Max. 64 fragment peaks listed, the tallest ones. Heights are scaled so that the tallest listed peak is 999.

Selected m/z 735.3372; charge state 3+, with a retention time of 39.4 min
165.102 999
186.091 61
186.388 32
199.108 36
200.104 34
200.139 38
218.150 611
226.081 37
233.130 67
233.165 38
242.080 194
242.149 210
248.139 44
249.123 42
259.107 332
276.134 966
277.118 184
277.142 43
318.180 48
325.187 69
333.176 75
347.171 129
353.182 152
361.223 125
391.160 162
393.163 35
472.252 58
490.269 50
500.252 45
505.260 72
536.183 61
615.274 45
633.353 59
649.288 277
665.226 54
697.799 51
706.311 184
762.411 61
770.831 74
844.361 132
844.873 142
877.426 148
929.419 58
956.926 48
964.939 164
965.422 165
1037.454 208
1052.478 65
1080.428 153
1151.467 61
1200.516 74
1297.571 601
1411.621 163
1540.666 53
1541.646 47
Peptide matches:
#1 FQAGLFENPYC[Carbamidomethyl]DEKTADAK (prob. 99%)
Formula: C97H142N24O33S
Monoisotopic mass: 2202.9892 Da
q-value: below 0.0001
Measured neutral mass: 2202.990 Da
Order not shown by the fragments: F1-Q2, G4-L5, D12-E13, T15-A16, A18-K19
Peak assignments: 200.104 [internal-QA], 200.139 [y_2-H2O], 218.150 [y_2], 242.149 [internal-AGL], 248.139 [a_2], 249.123 [internal-FE-CO], 259.107 [b_2-NH3], 276.134 [b_2], 277.118 [internal-FE], 318.180 [internal-GLF], 333.176 [y_3], 347.171 [b_3], 391.160 [internal-FEN], 500.252 [b_5-NH3], 505.260 [y_5], 536.183 [internal-PYC[Carbamidomethyl]D], 633.353 [y_6], 649.288 [y_11(2+)], 665.226 [internal-PYC[Carbamidomethyl]DE], 697.799 [y_12-NH3(2+)], 706.311 [y_12(2+)], 770.831 [y_13(2+)], 844.361 [y_14(2+)], 877.426 [y_8], 929.419 [y_16(2+)], 964.939 [y_17(2+)], 1037.454 [y_9], 1200.516 [y_10], 1297.571 [y_11], 1411.621 [y_12], 1540.666 [y_13]

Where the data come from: Species: Caulobacter vibrioides. The protein sample was treated with trypsin for digestion. The spectra come from Q Exactive Plus, and fragmentation was by HCD.